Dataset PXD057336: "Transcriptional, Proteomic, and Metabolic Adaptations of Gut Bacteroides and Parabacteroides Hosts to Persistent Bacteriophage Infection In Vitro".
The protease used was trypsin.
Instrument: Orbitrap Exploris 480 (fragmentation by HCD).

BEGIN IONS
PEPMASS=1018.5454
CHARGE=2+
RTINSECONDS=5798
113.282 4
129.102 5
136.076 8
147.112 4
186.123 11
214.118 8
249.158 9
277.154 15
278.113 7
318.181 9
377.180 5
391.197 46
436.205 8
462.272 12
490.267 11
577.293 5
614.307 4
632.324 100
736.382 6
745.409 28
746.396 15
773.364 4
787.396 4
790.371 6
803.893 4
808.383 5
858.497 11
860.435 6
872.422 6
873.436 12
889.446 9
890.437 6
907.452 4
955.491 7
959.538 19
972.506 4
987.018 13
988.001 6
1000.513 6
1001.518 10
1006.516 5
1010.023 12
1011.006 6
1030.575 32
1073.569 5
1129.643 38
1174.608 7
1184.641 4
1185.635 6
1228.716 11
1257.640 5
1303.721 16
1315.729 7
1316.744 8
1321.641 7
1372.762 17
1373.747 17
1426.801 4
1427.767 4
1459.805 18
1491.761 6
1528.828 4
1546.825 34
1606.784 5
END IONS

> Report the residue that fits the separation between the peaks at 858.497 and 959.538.
Gap 101.041: threonine (T), residue mass 101.048.

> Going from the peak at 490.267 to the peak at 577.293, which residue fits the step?
The peaks are 87.026 apart, matching serine (S) with residue mass 87.032.

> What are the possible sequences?
LYNVSSGSVVATLLPVDSSK
Reliability: 0.99

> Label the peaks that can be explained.
129.102 y1-18
136.076 imm(Y)
147.112 y1
186.123 internal NV-28
214.118 internal NV
249.158 a2
277.154 b2
278.113 internal YN
377.180 internal YNV
391.197 b3
436.205 y4
462.272 a4
490.267 b4
577.293 b5
614.307 y6-18
632.324 y6
745.409 y7
790.371 b8-18
808.383 b8
858.497 y8
889.446 b9-18
890.437 b9-17
907.452 b9
959.538 y9
1006.516 b10
1010.023 parent-17^2+
1030.575 y10
1129.643 y11
1228.716 y12
1315.729 y13
1316.744 y13 M+1
1372.762 y14
1459.805 y15
1528.828 y16-18
1546.825 y16

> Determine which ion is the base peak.
That's y6 at m/z 632.324, in other words the last 6 residues (PVDSSK), charge 1+.